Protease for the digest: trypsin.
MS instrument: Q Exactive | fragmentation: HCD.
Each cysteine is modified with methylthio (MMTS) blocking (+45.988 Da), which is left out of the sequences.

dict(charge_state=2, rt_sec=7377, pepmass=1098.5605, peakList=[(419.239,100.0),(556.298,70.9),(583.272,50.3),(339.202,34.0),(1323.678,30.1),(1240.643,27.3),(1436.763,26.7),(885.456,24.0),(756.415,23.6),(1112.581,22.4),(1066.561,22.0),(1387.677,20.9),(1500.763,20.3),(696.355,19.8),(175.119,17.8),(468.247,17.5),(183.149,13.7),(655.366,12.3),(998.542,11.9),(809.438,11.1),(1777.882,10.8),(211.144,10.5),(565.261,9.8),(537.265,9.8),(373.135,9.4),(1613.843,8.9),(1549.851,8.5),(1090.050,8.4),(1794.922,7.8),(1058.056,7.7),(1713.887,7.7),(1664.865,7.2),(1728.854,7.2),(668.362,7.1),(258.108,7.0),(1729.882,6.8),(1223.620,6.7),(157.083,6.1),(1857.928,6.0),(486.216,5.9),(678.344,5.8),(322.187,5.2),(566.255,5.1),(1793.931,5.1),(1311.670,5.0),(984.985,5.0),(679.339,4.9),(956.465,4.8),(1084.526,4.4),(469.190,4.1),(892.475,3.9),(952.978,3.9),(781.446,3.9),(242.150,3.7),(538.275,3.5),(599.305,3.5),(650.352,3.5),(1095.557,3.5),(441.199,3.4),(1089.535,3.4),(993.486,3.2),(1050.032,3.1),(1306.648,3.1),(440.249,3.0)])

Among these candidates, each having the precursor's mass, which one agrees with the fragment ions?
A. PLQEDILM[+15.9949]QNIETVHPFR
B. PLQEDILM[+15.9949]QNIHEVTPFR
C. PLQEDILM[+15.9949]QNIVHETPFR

Result: A, PLQEDILM[+15.9949]QNIETVHPFR. Ion matches (b and y): 26 for A, 24 for B and 24 for C.

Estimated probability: 99%
Peak assignments:
y3+	419.239
y4+	556.298
b5+	583.272
b3+	339.202
y11-CH4SO+	1323.678
y10+	1240.643
y12-CH4SO+	1436.763
y7+	885.456
y6+	756.415
y9+	1112.581
precursor-CH4SO++	1066.561
y11+	1387.677
y12+	1500.763
b6+	696.355
y1+	175.119
b4+	468.247
a2+	183.149
y5+	655.366
y8+	998.542
b7+	809.438
b15+	1777.882
b2+	211.144
b5-H2O+	565.261
int. QED	373.135
y13+	1613.843
y13-CH4SO+	1549.851
precursor-NH3++	1090.050
b15-CH4SO+	1713.887
y14-CH4SO+	1664.865
a6+	668.362
int. QE	258.108
y10-NH3+	1223.620
y15+	1857.928
int. LQED	486.216
b6-H2O+	678.344
y2+	322.187
b11+	1311.670
y16-NH3++	984.985
b8+	956.465
b9+	1084.526
b8-CH4SO+	892.475
a7+	781.446
int. LQ	242.150
y9-NH3+	1095.557
y16++	993.486
y17++	1050.032
a4+	440.249